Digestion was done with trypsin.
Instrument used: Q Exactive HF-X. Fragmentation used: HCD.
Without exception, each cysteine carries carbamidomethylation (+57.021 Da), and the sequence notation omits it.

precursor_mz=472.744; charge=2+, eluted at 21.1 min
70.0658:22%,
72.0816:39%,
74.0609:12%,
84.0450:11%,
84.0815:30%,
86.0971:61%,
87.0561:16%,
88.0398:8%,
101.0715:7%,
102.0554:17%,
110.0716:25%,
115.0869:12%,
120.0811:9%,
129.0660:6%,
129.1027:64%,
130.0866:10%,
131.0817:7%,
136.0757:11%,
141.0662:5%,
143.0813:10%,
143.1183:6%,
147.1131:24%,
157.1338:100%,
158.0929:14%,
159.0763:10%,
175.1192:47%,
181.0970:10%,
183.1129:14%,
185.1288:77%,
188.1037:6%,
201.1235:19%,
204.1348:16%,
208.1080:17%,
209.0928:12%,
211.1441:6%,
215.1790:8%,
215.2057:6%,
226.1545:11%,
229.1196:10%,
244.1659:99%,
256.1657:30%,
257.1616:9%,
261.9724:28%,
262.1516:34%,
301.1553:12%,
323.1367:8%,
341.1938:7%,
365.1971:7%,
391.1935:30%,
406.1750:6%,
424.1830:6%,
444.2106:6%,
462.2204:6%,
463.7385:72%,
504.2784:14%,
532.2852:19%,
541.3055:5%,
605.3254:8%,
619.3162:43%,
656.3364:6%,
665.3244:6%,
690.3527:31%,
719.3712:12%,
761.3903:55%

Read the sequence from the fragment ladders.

For precursor m/z 472.744 and charge 2+: neutral mass 943.473 Da.

Reading from the C-terminal end, the y series starts at water plus a proton (19.018):
y1 175.1192: +156.1014 = R
y2 262.1516: +87.0324 = S
y3 391.1935: +129.0419 = E
y4 504.2784: +113.0849 = L/I
y5 605.3254: +101.0470 = T
y6 719.3712: +114.0458 = N
The gap from the last y ion to the whole peptide (MH+) is 225.11, which corresponds to a gap that could be P + Q

These steps get as far as <225.11>NTLESR, leaving the gaps open. Leu and Ile weigh the same, so both are written L.

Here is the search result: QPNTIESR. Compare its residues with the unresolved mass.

QP weighs 225.111, for the gap of 225.11.
Its calculated mass is 943.472 Da, and the precursor gives 943.473.

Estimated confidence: 0.99
Peak annotations: 70.0658 [imm P]; 74.0609 [imm T]; 84.0450 [imm E-H2O]; 86.0971 [imm L/I]; 87.0561 [imm N]; 101.0715 [a1]; 102.0554 [imm E]; 158.0929 [y1-NH3]; 175.1192 [y1]; 208.1080 [b2-H2O]; 209.0928 [b2-NH3]; 262.1516 [y2]; 323.1367 [b3-NH3]; 391.1935 [y3]; 424.1830 [b4-NH3]; 463.7385 [precursor-H2O(2+)]; 504.2784 [y4]; 605.3254 [y5]; 665.3244 [b6-H2O]; 719.3712 [y6]